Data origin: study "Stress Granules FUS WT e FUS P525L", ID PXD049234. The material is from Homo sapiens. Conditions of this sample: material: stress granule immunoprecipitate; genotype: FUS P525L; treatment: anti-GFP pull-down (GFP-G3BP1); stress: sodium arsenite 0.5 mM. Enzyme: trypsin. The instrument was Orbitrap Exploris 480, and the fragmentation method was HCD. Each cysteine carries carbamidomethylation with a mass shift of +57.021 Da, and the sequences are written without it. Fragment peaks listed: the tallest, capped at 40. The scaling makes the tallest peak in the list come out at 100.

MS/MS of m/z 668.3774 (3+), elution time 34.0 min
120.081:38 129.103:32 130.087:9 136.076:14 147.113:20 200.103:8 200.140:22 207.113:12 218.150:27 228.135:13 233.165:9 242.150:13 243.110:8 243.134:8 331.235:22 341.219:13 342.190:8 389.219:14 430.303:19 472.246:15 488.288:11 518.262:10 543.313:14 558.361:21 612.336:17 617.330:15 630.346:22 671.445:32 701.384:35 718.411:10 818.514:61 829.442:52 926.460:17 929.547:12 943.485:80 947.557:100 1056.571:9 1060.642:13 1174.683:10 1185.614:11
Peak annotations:
120.081 → imm(F)
129.103 → y1-H2O+
130.087 → y1-NH3+
147.113 → y1+
200.103 → AQ internal
200.140 → y2-H2O+
218.150 → y2+
228.135 → NI internal
242.150 → LQ internal
243.110 → QN internal
243.134 → LE internal
331.235 → y3+
341.219 → LQV internal
342.190 → b7-H2O++
389.219 → FLQ internal
430.303 → y4+
472.246 → b9++
488.288 → FLQV internal
518.262 → EFLQ internal
543.313 → b5+
558.361 → y5+
612.336 → b6-H2O+
630.346 → b6+
671.445 → y6+
701.384 → b7+
818.514 → y7+
829.442 → b8+
926.460 → b9-NH3+
929.547 → y8-H2O+
943.485 → b9+
947.557 → y8+
1056.571 → b10+
1060.642 → y9+
1174.683 → y10+
1185.614 → b11+
Peptide call: KLEATSAQNIEFLQVIAK
Chance of being right: 99%
Molecular formula: C90H151N23O28 | Precursor error: +0.2 ppm | Explained intensity: 93% | Bond coverage: 13 of 17 | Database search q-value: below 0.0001 | Protein: Outer dense fiber protein 2 (ODF2, Q5BJF6) | Residues: 672-689 | Precursor neutral mass: 2002.110 Da